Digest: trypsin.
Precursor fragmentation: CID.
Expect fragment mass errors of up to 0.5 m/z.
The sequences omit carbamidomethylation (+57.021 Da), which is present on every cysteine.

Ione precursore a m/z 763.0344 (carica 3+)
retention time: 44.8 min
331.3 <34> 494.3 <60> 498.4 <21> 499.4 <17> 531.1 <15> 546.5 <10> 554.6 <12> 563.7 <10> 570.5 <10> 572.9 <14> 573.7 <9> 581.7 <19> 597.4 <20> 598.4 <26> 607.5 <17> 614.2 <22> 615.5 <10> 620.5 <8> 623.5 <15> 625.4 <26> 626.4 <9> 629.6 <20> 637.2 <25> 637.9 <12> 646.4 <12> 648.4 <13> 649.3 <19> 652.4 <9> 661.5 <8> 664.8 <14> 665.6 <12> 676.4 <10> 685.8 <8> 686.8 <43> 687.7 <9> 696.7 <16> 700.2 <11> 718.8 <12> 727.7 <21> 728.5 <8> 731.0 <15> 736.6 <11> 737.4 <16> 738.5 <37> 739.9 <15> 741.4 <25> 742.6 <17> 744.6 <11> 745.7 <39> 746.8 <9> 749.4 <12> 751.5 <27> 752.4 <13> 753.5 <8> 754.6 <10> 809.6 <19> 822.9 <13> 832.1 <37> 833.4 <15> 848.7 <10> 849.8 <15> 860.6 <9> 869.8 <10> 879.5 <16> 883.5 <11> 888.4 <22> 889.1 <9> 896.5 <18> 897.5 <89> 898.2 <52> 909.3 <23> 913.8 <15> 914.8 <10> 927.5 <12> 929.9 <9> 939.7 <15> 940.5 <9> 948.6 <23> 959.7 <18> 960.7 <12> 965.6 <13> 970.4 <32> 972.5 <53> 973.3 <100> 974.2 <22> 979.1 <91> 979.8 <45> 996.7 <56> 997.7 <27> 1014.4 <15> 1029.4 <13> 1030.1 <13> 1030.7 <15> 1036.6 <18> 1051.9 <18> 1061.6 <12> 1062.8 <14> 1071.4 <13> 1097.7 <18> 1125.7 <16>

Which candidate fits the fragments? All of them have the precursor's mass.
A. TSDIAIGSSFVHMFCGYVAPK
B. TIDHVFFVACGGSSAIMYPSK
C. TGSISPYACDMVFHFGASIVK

TIDHVFFVACGGSSAIMYPSK, option B.

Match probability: 99%
What each peak is: 979.1 is b18^2+, 897.5 is b17^2+, 494.3 is y4, 832.1 is b16^2+, 738.5 is y6, 331.3 is y3, 625.4 is y5, 629.6 is y12^2+, 809.6 is y7, 959.7 is b8, 1097.7 is y11, 896.5 is y8, 739.9 is b14^2+, 960.7 is b8 iso1, 626.4 is y5 iso1